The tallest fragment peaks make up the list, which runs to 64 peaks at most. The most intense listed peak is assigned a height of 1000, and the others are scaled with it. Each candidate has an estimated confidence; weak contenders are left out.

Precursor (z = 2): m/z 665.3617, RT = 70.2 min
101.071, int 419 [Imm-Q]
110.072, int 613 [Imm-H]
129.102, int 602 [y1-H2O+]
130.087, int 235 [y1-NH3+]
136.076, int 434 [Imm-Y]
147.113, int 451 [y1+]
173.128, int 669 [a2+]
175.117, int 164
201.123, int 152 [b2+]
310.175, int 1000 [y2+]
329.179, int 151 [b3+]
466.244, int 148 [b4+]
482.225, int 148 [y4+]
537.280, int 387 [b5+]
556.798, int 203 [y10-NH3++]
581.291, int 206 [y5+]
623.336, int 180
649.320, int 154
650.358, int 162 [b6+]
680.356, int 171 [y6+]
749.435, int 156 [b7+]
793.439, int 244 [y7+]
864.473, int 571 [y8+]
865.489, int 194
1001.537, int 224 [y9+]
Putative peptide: SIQHALVVGDYK, secure
Modified residues: none; Calculated mass: 1328.7089 Da; Intensity explained: 91%; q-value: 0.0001; Precursor neutral mass: 1328.709 Da

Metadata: Digestion protease: trypsin. The mass spectrometer was Q Exactive.